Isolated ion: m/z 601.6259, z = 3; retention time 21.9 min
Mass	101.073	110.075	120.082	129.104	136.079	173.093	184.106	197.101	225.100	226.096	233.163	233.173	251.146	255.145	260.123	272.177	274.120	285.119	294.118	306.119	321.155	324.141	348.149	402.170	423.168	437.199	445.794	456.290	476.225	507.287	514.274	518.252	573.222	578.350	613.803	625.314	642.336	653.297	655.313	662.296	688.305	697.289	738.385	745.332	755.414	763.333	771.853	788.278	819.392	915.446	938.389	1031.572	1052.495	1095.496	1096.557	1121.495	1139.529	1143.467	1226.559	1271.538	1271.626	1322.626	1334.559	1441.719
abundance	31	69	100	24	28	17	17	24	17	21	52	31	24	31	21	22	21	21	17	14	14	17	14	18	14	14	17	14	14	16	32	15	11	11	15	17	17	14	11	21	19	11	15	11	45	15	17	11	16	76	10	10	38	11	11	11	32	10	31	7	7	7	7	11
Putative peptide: FITSQSSHC(cam)LQNQPR
Conf.: secure
Modifications: carbamidomethylation on C9 | Theoretical neutral mass: 1801.8530 Da | Precursor error: +1.6 ppm | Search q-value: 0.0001 | Protein: Disintegrin and metalloproteinase domain-containing protein 2 (Adam2, Q60718) | Protein positions: 368-382 | Organism: Mus musculus | Stretches of unproven order: F1-I2, T3-Q5, N12-Q13, P14-R15
Assigned peaks:
mz,ion
120.082,Imm-F
915.446,y7
233.163,a2
755.414,y6
1052.495,y8
514.274,y4
1139.529,y9
1226.559,y10
255.145,y2-17
272.177,y2
274.120,internal C(cam)L
625.314,y5-17
642.336,y5
771.853,y13(2+)
819.392,y14-18(2+)
738.385,y6-17
518.252,y8-17(2+)
763.333,y13-17(2+)

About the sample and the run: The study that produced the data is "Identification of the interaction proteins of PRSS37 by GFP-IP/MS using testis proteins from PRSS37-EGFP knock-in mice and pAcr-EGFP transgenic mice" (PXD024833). The biological source of the sample is Mus musculus. Testis lysates immunoprecipitated with anti-GFP mAb magnetic beads; SDS elution, TCA precipitation, reduction/alkylation, trypsin digestion; nanoLC C18 90 min gradient on TripleTOF 5600, IDA mode. Sample conditions: material: testis; genotype: PRSS37-EGFP knock-in heterozygous; extract: anti-GFP immunoprecipitation. Proteins were proteolysed with trypsin. These spectra were measured on TripleTOF 5600.